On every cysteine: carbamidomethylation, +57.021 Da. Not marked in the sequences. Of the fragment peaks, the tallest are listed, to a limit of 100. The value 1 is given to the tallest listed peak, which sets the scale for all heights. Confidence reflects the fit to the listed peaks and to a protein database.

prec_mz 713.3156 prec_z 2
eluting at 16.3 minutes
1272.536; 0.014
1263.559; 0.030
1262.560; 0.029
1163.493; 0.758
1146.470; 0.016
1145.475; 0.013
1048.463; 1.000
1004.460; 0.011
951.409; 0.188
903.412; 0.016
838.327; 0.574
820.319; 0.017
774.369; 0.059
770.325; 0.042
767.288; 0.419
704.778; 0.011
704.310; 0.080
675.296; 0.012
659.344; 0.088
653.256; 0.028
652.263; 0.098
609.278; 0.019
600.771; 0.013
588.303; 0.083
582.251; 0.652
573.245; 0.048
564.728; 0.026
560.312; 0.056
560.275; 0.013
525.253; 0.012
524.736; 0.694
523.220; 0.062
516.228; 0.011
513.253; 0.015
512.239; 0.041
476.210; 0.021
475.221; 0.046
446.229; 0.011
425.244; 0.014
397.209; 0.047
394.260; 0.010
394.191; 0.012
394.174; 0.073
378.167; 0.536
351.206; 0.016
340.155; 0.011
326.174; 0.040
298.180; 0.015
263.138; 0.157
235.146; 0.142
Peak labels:
ion	m/z
y3 +SCK	394.174
y4 +E	523.220
y5 +E	652.263
y6 +D	767.288
y7 +A	838.327
y8 +L	951.409
y8++	476.210
y9 +P	1048.463
y9++	524.736
y10 +D	1163.493
y10++	582.251
y11 +V	1262.560
b2 +YV	263.138
b3 +D	378.167
b4 +P	475.221
b5 +L	588.303
b6 +A	659.344
b7 +D	774.369
b8 +E	903.412
y7-H2O	820.319
y10-H2O	1145.475
y10-NH3	1146.470
y10-H2O++	573.245
a2	235.146
a5	560.312
prec-H2O++	704.310
int. DPL	326.174
int. DPLA	397.209
int. VDPL	425.244
y11 13C	1263.559
Candidate: YVDPLADEESCK (very high, 99%)
Monoisotopic mass: 1424.6130 Da
Error: +2.6 ppm
Backbone bonds with an ion: 9 of 11
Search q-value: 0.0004
Measured neutral mass: 1424.617 Da
Residues the ladder does not order: S10-K12

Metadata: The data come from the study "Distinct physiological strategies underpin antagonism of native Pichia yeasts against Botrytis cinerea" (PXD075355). Organisms in this study: Pichia kudriavzevii and Pichia kluyveri. Tryptic peptides (200 ng) separated on nanoElute C18 column with 20-min gradient; timsTOF Pro 2, DDA-PASEF, m/z 100–1700, label-free; identification with PEAKS. Sample conditions: material: cells from culture; treatment: mono-culture. enzyme=trypsin. Measurements were performed with timsTOF Pro as the instrument.